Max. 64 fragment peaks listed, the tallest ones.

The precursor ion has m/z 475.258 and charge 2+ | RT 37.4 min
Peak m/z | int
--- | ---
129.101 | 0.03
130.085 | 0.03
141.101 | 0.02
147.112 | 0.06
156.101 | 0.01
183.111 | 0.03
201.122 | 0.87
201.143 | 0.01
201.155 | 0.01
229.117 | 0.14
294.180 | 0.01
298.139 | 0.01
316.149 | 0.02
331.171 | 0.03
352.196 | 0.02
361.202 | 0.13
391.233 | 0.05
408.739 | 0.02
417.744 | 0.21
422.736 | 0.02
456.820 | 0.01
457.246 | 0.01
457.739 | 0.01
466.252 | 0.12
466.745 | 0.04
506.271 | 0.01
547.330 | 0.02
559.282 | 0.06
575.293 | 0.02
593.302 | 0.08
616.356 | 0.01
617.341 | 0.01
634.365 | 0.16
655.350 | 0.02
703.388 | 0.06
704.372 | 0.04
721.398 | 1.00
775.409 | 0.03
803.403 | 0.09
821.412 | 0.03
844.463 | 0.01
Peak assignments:
y(1)-H2O: 129.101
y(1)-NH3: 130.085
y(1): 147.112
a(2): 201.122
b(2): 229.117
y(2): 294.180
b(3)-H2O: 298.139
b(3): 316.149
int. SSR: 331.171
y(6)-H2O^2: 352.196
y(6)^2: 361.202
y(3): 391.233
y(7)-H2O^2: 408.739
y(7)^2: 417.744
precursor-H2O^2: 466.252
precursor-NH3^2: 466.745
y(4): 547.330
b(5): 559.282
y(5)-H2O: 616.356
y(5)-NH3: 617.341
y(5): 634.365
y(6)-H2O: 703.388
y(6)-NH3: 704.372
y(6): 721.398
a(7): 775.409
b(7): 803.403
Best candidate: DLSSRPFK [0.99]
Theoretical neutral mass: 948.5029 Da | Intensity explained: 92% | Bond coverage: 7 of 7 | Neutral mass: 948.501 Da | Termini: one end was not made by the enzyme | Order taken from the database: none

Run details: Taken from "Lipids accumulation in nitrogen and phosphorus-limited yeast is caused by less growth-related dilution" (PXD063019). The study covers Yarrowia lipolytica and Rhodotorula toruloides. Conditions of this sample: strain: IFO0880; material: cells; method: label-free data-dependent acquisition, Orbitrap Fusion Lumos. The digestion used trypsin. Fragment ions were generated by HCD.